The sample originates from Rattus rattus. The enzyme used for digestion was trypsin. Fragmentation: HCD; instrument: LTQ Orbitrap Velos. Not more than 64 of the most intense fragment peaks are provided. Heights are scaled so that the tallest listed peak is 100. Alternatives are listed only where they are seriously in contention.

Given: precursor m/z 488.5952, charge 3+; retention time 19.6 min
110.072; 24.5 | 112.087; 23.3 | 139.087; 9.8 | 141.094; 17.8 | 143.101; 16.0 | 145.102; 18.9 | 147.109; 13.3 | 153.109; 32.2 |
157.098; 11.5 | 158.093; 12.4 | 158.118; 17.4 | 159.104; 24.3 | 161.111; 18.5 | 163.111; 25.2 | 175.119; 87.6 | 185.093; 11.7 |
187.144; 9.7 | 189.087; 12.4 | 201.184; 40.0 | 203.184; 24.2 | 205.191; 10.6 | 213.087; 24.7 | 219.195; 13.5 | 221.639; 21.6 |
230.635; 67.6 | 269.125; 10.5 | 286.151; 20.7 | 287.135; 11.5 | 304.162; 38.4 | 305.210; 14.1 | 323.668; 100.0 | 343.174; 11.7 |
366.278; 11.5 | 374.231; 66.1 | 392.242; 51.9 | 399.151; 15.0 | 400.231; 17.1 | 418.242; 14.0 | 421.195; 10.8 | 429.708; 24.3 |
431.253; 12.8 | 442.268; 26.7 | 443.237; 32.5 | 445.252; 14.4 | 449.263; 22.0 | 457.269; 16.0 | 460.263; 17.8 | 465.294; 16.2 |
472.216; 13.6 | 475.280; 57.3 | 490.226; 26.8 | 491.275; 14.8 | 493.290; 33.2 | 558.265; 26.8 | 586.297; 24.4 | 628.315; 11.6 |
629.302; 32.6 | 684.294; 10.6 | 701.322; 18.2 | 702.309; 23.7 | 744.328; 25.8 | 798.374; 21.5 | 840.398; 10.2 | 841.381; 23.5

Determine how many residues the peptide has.
Length: 10 residues.

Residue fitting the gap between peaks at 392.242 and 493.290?
The two peaks differ by 101.048; this matches threonine (T), residue mass 101.048.

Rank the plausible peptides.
{"(itraq8)-STLPDADRER": "99%"}

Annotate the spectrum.
323.67 (y5^2); 175.12 (y1); 230.64 (y3^2); 475.28 (b2-H2O); 392.24 (b1); 304.16 (y2); 493.29 (b2); 629.30 (y5-NH3); 443.24 (y3-NH3); 558.27 (y4-NH3); 744.33 (y6-NH3); 213.09 (int(PD)); 429.71 (y7^2); 841.38 (y7-NH3); 112.09 (imm. R-NH3); 286.15 (y2-H2O); 460.26 (y3); 465.29 (a2); 399.15 (int(PDAD)); 305.21 (tag ion); 472.22 (int(ADRE)); 158.09 (y1-NH3); 185.09 (int(PD-CO)); 343.17 (int(ADR)); 628.32 (y5-H2O); 287.14 (y2-NH3); 421.20 (y7-NH3^2); 684.29 (int(PDADRE)); 840.40 (y7-H2O)

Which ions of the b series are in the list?
b1 and b2.

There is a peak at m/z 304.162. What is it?
The signal at m/z 304.162 is annotated y2: the last 2 residues (ER), charge 1+.

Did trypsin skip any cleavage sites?
The count is 1, after R8.